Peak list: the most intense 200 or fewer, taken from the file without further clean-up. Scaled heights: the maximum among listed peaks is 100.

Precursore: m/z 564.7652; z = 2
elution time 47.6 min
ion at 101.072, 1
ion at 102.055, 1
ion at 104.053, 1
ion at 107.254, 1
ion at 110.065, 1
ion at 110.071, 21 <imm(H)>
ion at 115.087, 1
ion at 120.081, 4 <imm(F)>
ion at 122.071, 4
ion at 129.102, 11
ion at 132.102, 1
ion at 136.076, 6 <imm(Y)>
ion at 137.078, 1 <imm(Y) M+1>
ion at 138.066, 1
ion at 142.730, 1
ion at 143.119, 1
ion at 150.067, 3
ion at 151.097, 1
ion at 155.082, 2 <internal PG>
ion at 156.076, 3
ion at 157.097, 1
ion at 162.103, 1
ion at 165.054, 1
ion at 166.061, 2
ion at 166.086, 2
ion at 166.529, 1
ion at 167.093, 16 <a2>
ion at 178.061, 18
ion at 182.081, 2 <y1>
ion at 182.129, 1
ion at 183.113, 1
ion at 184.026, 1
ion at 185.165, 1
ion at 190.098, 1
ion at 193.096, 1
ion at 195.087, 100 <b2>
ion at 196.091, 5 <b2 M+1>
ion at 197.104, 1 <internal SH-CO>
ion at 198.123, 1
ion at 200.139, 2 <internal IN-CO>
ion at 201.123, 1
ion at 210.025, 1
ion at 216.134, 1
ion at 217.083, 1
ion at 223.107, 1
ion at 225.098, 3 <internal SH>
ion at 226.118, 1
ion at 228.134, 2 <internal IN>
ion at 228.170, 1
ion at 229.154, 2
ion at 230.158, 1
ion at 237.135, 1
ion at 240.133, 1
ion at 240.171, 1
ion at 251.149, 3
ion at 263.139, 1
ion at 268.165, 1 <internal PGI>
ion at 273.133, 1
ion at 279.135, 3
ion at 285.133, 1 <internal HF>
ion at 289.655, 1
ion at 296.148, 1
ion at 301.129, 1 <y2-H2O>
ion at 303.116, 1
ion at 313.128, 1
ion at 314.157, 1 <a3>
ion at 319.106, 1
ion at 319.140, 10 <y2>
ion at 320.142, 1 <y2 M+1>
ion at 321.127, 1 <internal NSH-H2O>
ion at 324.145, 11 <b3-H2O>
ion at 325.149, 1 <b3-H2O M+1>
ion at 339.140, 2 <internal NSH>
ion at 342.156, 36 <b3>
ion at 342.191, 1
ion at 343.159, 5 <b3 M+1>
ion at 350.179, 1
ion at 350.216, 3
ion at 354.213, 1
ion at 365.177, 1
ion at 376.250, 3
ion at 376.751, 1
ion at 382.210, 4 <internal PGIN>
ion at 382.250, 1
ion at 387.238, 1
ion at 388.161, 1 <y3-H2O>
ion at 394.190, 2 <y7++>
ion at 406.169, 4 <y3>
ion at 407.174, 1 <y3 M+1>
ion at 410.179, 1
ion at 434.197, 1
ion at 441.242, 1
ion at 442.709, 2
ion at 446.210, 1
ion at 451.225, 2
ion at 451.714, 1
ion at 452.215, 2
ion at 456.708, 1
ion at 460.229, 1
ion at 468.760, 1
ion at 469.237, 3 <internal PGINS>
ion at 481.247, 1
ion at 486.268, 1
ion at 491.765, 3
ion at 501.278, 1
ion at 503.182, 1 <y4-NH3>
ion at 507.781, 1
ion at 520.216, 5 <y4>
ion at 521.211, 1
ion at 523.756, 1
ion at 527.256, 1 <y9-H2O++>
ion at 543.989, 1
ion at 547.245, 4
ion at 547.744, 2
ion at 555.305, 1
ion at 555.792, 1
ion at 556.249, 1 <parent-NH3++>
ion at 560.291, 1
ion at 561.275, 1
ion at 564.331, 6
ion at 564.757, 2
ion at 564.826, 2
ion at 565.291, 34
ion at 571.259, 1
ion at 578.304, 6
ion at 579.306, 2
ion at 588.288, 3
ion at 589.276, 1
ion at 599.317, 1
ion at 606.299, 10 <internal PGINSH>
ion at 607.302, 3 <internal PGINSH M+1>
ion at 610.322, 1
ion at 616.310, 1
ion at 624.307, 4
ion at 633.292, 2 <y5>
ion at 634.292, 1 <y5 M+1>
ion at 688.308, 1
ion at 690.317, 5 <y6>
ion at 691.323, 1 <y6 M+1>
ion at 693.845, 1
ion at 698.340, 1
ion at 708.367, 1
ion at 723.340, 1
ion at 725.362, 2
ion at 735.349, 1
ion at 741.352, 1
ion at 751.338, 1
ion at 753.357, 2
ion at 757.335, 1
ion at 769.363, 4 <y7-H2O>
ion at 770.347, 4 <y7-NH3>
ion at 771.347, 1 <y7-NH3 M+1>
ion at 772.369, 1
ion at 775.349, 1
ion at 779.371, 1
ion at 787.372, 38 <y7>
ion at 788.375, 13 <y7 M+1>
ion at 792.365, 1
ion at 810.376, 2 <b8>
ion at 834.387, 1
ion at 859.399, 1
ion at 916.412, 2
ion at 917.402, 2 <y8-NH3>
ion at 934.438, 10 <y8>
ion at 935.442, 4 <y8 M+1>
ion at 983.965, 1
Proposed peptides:
1) GHFPGINSHY	0.99
PTMs: none | Elemental formula: C52H69N15O14 | Calculated monoisotopic mass: 1127.5148 Da | Mass error: +0.9 ppm | Share of listed intensity explained: 63% | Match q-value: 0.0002 | From protein: Calcium-independent phospholipase A2-gamma (PNPLA8, Q9NP80) | Location: 584-593 | Taxon: Homo sapiens | Residues the ladder does not order: G1-H2

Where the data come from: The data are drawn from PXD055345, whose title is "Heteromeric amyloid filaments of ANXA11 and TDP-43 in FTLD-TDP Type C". Organism of origin: Homo sapiens. Sample details: material: prefrontal cortex, sarkosyl-insoluble filament extract; clinical group: FTLD-TDP type C; extract: sarkosyl-insoluble, chymotrypsin digest; fraction: 4. Protease used: chymotrypsin. Fragmentation: HCD; instrument: Q Exactive Plus.